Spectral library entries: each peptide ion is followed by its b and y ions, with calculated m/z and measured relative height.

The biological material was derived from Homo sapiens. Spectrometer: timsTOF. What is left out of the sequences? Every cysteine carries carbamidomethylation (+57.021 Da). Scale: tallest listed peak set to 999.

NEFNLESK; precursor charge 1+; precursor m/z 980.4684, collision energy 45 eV
363.1874	471	y3
391.1612	999	b3
590.3144	478	y5
618.2882	141	b5
737.3828	549	y6
747.3308	169	b6
834.3628	401	b7
866.4254	767	y7

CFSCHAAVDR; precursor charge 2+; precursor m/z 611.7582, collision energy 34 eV
290.1459	784	y2
389.2143	548	y3
395.1384	537	b3
460.2514	451	y4
531.2885	741	y5
555.1690	623	b4
668.3475	655	y6
692.2279	473	b5
763.2650	398	b6
828.3781	913	y7
834.3022	999	b7
915.4102	516	y8
933.3705	612	b8
1062.4785	741	y9

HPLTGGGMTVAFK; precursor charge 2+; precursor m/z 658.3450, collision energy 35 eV
294.1812	999	y2
365.2183	401	y3
506.2722	310	b5
563.2936	280	b6
620.3151	726	b7
852.4033	477	b9
951.4717	416	b10
968.4870	477	y10
1022.5088	174	b11
1081.5710	98	y11
1169.5771	431	b12
1178.6238	704	y12

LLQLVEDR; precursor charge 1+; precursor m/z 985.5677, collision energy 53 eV
355.2340	688	b3
468.3181	441	b4
518.2569	921	y4
567.3865	999	b5
696.4291	753	b6